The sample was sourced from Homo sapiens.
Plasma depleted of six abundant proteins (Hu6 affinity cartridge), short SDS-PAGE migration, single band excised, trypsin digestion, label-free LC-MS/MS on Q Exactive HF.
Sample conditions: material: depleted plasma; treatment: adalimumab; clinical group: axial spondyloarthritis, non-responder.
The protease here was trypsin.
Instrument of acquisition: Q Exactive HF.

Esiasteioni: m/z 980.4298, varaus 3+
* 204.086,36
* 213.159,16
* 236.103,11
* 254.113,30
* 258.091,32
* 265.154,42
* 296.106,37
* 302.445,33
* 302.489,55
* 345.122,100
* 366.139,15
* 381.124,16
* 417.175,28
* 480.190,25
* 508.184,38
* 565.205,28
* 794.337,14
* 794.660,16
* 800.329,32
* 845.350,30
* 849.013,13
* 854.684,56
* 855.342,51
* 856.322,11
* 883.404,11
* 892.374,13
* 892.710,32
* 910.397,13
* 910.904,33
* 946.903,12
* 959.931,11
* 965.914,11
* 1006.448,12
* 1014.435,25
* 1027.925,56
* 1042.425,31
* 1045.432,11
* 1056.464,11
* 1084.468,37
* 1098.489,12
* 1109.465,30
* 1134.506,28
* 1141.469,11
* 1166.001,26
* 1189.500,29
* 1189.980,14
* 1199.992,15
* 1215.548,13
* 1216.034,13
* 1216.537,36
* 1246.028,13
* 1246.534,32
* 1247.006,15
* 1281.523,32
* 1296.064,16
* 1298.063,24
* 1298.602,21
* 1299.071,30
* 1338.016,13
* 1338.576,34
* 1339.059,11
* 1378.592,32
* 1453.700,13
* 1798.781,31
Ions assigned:
y2: 265.154
b3: 345.122
C(cam)YG internal: 381.124
a4: 480.190
b4: 508.184
b5: 565.205
b7: 856.322
b8: 1042.425
b17++: 1045.432
b9: 1141.469
b20++: 1199.992
y20++: 1216.537
b21++: 1281.523
y21++: 1298.063
y11-H2O: 1298.602
b23-H2O++: 1378.592
y12: 1453.700
y15: 1798.781
Candidate peptides:
- SPC(cam)YGYQWVSEEHEEAHHTAYLVF 90%
Mods: carbamidomethylation on C3
Chemical formula: C134H179N33O41S
Calculated mass: 2938.2657 Da
Cleavages seen: 11 of 23
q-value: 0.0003
Protein: Alpha-2-macroglobulin (A2M, P01023)
Residues: 429-452
Species: Homo sapiens